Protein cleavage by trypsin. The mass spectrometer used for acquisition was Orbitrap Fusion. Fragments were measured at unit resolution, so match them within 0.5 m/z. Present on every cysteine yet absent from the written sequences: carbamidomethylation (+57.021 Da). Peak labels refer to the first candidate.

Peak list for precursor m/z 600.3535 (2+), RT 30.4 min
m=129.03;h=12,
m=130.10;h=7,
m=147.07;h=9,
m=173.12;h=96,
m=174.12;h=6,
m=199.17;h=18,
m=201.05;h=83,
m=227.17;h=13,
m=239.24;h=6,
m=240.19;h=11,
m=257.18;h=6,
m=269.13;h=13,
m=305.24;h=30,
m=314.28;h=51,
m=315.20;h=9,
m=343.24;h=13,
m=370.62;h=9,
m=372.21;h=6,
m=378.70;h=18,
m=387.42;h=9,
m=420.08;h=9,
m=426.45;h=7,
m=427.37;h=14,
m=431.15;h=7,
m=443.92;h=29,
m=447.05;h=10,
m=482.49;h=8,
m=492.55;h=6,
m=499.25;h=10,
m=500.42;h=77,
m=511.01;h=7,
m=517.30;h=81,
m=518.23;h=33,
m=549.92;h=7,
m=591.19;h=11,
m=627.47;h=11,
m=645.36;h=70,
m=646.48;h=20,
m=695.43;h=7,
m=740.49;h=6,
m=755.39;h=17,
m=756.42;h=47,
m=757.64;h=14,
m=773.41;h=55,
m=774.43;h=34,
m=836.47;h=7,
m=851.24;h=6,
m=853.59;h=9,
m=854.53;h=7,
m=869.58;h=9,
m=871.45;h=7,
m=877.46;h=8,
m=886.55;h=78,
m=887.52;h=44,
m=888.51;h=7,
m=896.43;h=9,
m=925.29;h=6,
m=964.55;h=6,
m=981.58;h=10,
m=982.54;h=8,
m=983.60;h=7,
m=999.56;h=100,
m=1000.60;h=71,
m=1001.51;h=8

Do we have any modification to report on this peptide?
Nope.

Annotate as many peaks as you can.
y1 at 147.07, y3 at 305.24, y5 at 517.30, y6 at 645.36, y7 at 773.41, y7++ at 387.42, y8 at 886.55, y8++ at 443.92, y9 at 999.56, y9++ at 500.42, y10++ at 549.92, b2 at 201.05, b3 at 314.28, b4 at 427.37, y5-H2O at 499.25, y6-H2O at 627.47, y7-H2O at 755.39, y8-NH3 at 869.58, y9-H2O at 981.58, b8-H2O at 877.46, b9-H2O at 964.55, a2 at 173.12, parent-H2O++ at 591.19, y5 isotope at 518.23, y6 isotope at 646.48, y7 isotope at 774.43, y8 isotope at 887.52, y9 isotope at 1000.60

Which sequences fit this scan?
1. TVLLQKPDSAK: 0.99

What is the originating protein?
Uncharacterized protein (AXX17_At5g05610, A0A178UFW7), residues 522 to 532; number of other genes with the same peptide: 7.